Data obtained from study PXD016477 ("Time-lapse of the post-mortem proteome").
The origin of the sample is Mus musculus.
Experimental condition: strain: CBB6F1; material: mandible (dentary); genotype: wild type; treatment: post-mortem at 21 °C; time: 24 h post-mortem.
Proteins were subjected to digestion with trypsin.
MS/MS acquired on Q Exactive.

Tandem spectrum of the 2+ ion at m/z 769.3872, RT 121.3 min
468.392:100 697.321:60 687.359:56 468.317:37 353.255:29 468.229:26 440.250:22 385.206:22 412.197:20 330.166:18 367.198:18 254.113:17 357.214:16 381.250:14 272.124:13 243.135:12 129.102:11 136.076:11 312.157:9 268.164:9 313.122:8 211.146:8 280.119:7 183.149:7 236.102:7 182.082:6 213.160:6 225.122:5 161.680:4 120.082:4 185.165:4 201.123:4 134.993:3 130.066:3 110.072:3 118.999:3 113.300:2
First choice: LESMPLGLPSSLMY [more likely than not]
Observed mass: 1536.760 Da
Identified fragments:
* 136.076 = Imm-Y
* 182.082 = y1
* 225.122 = b2-H2O
* 243.135 = b2
* 254.113 = int. PSS-H2O
* 268.164 = int. PLG
* 272.124 = int. PSS
* 312.157 = b3-H2O
* 313.122 = y2
* 330.166 = b3
* 381.250 = int. PLGL
* 697.321 = y6